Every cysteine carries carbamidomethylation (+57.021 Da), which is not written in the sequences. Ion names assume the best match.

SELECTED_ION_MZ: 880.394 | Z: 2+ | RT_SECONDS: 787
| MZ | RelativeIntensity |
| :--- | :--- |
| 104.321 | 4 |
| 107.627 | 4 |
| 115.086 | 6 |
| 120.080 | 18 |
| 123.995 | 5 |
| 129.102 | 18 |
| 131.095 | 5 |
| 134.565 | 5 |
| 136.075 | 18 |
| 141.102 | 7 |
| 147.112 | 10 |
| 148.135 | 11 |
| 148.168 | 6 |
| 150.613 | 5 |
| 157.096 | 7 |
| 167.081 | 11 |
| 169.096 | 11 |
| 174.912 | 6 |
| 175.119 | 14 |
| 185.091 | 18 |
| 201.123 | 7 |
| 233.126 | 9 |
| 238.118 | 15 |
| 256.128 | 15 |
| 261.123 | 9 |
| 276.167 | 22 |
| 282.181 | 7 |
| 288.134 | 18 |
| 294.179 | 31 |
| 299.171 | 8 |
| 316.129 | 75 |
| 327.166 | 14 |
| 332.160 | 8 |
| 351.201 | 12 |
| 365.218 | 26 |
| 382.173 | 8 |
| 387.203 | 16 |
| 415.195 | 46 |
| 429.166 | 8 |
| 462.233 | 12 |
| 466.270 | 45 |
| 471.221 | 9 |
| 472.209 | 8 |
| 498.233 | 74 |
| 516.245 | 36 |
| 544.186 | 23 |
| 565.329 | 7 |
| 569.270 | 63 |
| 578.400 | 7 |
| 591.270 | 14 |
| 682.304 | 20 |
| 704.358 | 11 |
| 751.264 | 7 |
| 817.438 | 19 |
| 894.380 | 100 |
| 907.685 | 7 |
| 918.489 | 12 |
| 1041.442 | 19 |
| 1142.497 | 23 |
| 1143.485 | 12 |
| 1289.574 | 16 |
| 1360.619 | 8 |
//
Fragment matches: 147.11 (y1 +K), 351.20 (y3 +FG), 682.30 (y6 +TDD), 894.38 (y8 +PD), 1041.44 (y9 +F), 1142.50 (y10 +T), 1289.57 (y11 +F), 1360.62 (y12 +A), 471.22 (b6), 129.10 (y1-H2O), 382.17 (b5-H2O), 238.12 (int. PSA-H2O), 256.13 (int. PSA), 327.17 (int. PSAA), 544.19 (int. PDTDD), 120.08 (Imm-F)
Peptide: GSPSAAFTFPDTDDFGK, 99%
Theoretical neutral mass: 1758.7737 Da; Intensity explained: 30%; Cleavages seen: 8 of 16; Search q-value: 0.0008; Measured neutral mass: 1758.773 Da

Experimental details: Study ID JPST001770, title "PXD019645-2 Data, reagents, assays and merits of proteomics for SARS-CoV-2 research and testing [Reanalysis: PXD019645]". Digestion was done with trypsin. Data were collected on Orbitrap Fusion Lumos.